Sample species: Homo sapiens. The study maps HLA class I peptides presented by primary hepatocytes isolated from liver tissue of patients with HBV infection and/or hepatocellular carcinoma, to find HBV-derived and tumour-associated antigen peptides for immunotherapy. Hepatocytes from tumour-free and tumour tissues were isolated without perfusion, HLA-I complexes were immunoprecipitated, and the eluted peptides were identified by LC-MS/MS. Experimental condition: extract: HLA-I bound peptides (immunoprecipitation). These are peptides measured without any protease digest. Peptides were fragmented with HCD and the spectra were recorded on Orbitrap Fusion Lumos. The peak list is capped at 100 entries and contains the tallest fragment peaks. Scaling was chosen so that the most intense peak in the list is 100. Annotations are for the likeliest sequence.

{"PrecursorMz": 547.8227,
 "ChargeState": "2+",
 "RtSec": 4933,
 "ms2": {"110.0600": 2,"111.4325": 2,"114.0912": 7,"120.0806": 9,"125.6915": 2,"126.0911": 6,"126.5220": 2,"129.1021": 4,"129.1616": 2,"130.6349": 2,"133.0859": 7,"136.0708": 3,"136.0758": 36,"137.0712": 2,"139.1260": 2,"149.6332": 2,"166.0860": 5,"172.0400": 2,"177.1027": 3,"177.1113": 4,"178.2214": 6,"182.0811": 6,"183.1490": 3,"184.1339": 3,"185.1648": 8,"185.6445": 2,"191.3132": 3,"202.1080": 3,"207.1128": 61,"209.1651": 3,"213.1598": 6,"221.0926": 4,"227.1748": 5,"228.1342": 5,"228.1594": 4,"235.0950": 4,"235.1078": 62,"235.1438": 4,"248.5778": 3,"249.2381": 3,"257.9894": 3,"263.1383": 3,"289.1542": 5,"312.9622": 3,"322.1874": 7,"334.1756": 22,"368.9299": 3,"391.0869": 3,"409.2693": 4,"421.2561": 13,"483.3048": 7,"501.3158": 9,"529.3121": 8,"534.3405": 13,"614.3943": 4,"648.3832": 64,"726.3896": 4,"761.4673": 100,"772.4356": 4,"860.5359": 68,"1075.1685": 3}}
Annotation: 166.0860 is y1, 322.1874 is y2, 421.2561 is y3, 534.3405 is y4, 648.3832 is y5, 761.4673 is y6, 860.5359 is y7, 235.1078 is b2, 334.1756 is b3, 207.1128 is a2, 185.1648 is internal VL-CO, 213.1598 is internal VL, 228.1342 is internal LN, 235.1438 is internal YV-CO, 263.1383 is internal YV, 483.3048 is internal NIVR, 120.0806 is imm F, 136.0758 is imm Y
Ranking:
* AYVLNIVRF, 0.99
Formula: C53H83N13O12 | Monoisotopic mass: 1093.6284 Da | Error: +2.2 ppm | Share of listed intensity explained: 76% | Backbone bonds with an ion: 7 of 8 | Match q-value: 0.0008 | Protein: Sodium/potassium-transporting ATPase subunit beta-1 (ATP1B1, P05026) | Organism: Homo sapiens | Order not fixed by the main ion series: A1-Y2